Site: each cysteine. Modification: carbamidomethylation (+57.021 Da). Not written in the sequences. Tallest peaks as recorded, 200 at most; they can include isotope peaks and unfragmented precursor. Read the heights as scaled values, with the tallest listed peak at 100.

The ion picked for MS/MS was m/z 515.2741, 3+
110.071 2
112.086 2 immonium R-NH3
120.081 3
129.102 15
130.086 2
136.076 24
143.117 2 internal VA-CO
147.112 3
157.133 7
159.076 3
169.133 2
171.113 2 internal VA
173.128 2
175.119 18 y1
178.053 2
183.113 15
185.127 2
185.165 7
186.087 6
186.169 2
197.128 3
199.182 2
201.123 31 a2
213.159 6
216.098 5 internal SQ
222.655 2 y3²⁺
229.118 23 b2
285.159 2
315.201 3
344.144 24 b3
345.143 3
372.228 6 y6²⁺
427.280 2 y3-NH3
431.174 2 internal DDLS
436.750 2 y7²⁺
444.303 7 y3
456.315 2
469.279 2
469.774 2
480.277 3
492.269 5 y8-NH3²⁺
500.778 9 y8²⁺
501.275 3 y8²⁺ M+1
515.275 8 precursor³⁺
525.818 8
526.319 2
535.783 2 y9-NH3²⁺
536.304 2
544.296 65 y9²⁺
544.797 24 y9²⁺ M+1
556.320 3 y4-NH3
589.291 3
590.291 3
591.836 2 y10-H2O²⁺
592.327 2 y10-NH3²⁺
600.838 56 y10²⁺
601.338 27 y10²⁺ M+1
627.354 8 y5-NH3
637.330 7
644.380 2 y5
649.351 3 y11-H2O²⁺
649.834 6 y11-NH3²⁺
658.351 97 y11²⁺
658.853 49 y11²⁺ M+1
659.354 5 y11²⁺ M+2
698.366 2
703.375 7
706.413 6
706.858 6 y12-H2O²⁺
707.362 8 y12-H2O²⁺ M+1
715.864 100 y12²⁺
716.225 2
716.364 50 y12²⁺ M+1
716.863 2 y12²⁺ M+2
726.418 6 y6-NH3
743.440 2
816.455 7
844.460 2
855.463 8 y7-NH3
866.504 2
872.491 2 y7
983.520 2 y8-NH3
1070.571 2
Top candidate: LDDLSQEVAELRR
Assignment confidence: 99%
Mods: none
Elemental formula: C64H110N20O24
Error: +0.2 ppm
Explained intensity: 79%
Protein: Uncharacterized protein (RAM_05330, A0A9R0NRX6)
Protein's organism: Amycolatopsis mediterranei
Order taken from the database: A9-E10, L11-R12

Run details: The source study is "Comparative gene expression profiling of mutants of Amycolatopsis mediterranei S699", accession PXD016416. The sample was prepared from Amycolatopsis mediterranei S699. The sample: material: cells. Protease used: trypsin. Spectra were acquired on Q Exactive.